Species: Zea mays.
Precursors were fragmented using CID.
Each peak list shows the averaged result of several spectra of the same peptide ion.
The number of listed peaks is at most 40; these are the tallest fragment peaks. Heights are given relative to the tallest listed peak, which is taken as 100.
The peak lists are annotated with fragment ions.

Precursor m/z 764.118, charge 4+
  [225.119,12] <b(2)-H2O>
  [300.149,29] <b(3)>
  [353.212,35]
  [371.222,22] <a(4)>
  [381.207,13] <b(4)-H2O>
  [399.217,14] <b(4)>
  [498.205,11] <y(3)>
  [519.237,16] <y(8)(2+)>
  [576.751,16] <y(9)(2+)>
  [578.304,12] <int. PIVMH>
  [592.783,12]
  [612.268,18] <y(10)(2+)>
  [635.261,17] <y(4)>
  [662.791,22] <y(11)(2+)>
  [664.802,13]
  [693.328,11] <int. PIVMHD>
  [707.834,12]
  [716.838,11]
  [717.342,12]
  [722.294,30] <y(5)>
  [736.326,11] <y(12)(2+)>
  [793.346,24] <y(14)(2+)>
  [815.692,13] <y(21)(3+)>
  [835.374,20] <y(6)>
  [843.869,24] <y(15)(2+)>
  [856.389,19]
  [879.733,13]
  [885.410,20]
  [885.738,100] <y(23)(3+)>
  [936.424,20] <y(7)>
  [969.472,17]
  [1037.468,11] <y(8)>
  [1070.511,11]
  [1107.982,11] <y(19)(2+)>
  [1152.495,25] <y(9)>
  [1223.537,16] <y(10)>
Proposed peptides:
1. ELGVPIVMHDYLTGGFTAN(+0.98)TTLSHYC(+57.02)R	99%
Mods: deamidation on N19 and carbamidomethylation on C26
Protein match: Ribulose bisphosphate carboxylase large chain (rbcL, P00874)
Location: 259-285
Species: Zea mays